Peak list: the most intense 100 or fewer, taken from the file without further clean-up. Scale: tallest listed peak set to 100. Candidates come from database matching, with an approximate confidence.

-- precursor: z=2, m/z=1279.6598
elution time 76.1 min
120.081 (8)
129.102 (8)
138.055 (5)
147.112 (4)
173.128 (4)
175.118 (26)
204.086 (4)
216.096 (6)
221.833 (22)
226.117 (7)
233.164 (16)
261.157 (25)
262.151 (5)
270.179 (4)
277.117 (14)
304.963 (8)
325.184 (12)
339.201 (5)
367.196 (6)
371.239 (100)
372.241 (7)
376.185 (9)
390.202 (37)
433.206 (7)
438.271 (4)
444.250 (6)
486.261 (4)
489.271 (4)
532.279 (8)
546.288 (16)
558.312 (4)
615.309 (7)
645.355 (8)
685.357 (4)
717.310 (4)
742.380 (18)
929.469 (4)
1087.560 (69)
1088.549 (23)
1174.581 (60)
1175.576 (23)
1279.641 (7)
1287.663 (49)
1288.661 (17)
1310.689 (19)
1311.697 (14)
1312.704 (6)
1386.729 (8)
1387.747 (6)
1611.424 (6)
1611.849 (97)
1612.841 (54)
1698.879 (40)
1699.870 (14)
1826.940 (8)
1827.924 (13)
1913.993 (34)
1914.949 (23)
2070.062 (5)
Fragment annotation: 175.118 [y1 +R], 371.239 [y3 +PV], 486.261 [y4 +D], 685.357 [y6 +AQ], 742.380 [y7 +G], 1087.560 [y10 +PTF], 1174.581 [y11 +S], 1287.663 [y12 +L], 1386.729 [y13 +V], 1611.849 [y15 +PQ], 1698.879 [y16 +S], 1826.940 [y17 +Q], 1913.993 [y18 +S], 2070.062 [y20 +GV], 261.157 [b2 +IF], 390.202 [b3 +E], 489.271 [b4 +V], 546.288 [b5 +G], 645.355 [b6 +V], 929.469 [b9-H2O], 233.164 [a2], 216.096 [internal-SQ], 226.117 [internal-PQ], 277.117 [internal-FE], 325.184 [internal-PQV], 376.185 [internal-FEV], 433.206 [internal-FEVG], 438.271 [internal-PQVL], 120.081 [imm F], 372.241 [y3 isotope], 1175.576 [y11 isotope], 1288.661 [y12 isotope], 1612.841 [y15 isotope], 1699.870 [y16 isotope]
Peptide matches:
- IFEVGVSQSPQVLSPTFGAQDPVR - 99%
Calculated monoisotopic mass: 2557.3177 Da
Precursor mass error: -4.9 ppm
Explained intensity: 79%
Bond coverage: 17 of 23
From protein: Secernin-2 (Scrn2, Q8VCA8)
Position in protein: 320-343
Termini: one end was not made by the enzyme
Stretches of unproven order: I1-F2, P10-Q11, P15-F17, A19-Q20, P22-V23

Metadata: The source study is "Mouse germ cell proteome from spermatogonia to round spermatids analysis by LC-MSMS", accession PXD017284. This sample is of Mus musculus origin. Sample conditions: material: male germ cells; fraction: fraction 4. Protease used: trypsin. Mass spectrometer: Q Exactive HF. Fragmentation method: HCD.